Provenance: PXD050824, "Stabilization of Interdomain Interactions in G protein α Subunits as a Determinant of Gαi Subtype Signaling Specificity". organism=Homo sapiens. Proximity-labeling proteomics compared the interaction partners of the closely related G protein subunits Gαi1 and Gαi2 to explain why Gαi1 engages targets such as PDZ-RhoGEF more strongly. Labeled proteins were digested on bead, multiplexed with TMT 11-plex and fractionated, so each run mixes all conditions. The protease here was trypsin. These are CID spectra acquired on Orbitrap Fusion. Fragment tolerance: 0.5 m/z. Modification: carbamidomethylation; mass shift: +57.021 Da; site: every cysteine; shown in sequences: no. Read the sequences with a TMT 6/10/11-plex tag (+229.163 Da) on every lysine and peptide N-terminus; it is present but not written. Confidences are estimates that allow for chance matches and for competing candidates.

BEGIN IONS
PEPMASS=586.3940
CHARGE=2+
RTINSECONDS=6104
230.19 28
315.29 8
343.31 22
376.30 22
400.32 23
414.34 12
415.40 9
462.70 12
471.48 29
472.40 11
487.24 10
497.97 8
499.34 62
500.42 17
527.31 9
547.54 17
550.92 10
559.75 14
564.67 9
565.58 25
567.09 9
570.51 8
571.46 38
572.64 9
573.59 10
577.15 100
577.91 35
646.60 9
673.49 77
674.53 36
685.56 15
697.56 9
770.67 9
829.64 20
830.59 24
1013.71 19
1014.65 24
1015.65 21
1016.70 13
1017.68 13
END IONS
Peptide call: LGVPTVK
Confidence in the match: high
Other contenders: none
PTMs: only the fixed ones
Intensity explained: 50%
Backbone bonds with an ion: 5 of 6
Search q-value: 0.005
From protein: Protocadherin Fat 4 (FAT4, Q6V0I7)
Position in protein: 3717-3723
Species: Homo sapiens
Annotated peaks: 315.29 is a(1) | 343.31 is b(1) | 376.30 is y(1) | 400.32 is b(2) | 471.48 is a(3) | 499.34 is b(3) | 500.42 is b(3) isotope | 577.15 is prec-H2O^2 | 673.49 is y(4) | 674.53 is y(4) isotope | 697.56 is b(5) | 829.64 is y(6)